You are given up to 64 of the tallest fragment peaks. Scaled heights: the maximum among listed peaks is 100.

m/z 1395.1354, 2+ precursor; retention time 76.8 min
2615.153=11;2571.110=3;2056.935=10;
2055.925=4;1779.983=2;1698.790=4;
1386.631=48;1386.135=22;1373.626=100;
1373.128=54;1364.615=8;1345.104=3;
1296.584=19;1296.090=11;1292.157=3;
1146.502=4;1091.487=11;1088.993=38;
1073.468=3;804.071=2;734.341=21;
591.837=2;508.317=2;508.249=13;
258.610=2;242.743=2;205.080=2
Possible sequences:
1) TPAVEDSIWWENNRPMEPEAFDR: fairly high, 90%
Monoisotopic mass: 2788.2551 Da | Explained intensity: 51% | Bond coverage: 7 of 22 | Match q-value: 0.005 | From protein: Phosphoenolpyruvate carboxykinase (ATP) (pckA, A1B5Z2) | Precursor neutral mass: 2788.256 Da | Order not shown by the fragments: T1-P2, A3-E5, S7-R14, P15-E17, P18-E19, A20-D22
Interpreted peaks:
y4	508.249
y6	734.341
y9-H2O	1073.468
y17++	1088.993
y9	1091.487
y18++	1146.502
y21++	1296.090
b11-H2O	1296.584
prec-H2O++	1386.135
prec-NH3++	1386.631
b14	1698.790
b17	2055.925
b22	2615.153

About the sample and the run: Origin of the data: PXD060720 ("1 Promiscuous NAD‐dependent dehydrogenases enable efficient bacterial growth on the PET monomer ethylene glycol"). Organism: Paracoccus denitrificans SD1. The study asks which enzymes let Paracoccus denitrificans grow on the PET monomer ethylene glycol. Label-free whole-cell proteomics compared cells grown on ethylene glycol with cells grown on glyoxylate, and also profiled laboratory-evolved strains grown on ethylene glycol. Conditions of this sample: material: cells. Proteolysis was carried out with trypsin. MS/MS on Orbitrap Exploris 480, fragmentation by HCD.